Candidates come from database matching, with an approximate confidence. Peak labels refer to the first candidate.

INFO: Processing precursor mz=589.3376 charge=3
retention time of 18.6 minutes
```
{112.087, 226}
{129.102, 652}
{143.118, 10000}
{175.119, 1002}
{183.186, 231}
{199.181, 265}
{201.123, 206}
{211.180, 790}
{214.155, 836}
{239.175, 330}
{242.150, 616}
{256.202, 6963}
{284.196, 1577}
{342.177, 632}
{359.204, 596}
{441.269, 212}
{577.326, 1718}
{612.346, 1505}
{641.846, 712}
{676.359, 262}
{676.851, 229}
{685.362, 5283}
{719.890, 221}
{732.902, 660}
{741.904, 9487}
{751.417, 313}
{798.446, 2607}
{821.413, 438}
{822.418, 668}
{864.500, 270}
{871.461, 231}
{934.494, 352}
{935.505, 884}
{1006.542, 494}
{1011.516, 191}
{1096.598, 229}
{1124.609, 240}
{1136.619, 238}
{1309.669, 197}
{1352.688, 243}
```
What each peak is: y1+ +R at 175.119; y3+ +PS at 359.204; y6+ +PGV at 612.346; y8++ +LR at 441.269; y11++ +GNT at 577.326; y12++ +E at 641.846; y13++ +S at 685.362; y14++ +I at 741.904; y15++ +L at 798.446; b2+ +[+57.0215]-LL at 284.196; y3-NH3+ at 342.177; y7-NH3+ at 751.417; y8-NH3+ at 864.500; y11-NH3+ at 1136.619; y13-NH3+ at 1352.688; y13-H2O++ at 676.359; y13-NH3++ at 676.851; y14-H2O++ at 732.902; a1+ at 143.118; a2+ at 256.202; int. IS at 201.123; imm(R-NH3) at 112.087
Best candidate: [+57.0215]-LLISEGNTLRPGVPSR
Confidence: 0.85
Not ruled out: another sequence or form (confidence 0.15)
Formula: C76H132N24O24 | Theoretical neutral mass: 1764.9846 Da | Precursor error: +3.6 ppm | Bond coverage: 9 of 15 | Observed mass: 1764.991 Da | Order not shown by the fragments: G6-T8, L9-R10, P11-V13, P14-S15

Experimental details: Sample details: organism: Mus musculus infected with Toxoplasma gondii; material: serum; treatment: infection with T. gondii RH tachyzoites; time: 60 h post-infection; extract: immunoprecipitation with anti-ESA mouse serum, SDS-PAGE. Peptides were produced with trypsin as the protease. Acquired on Q Exactive HF.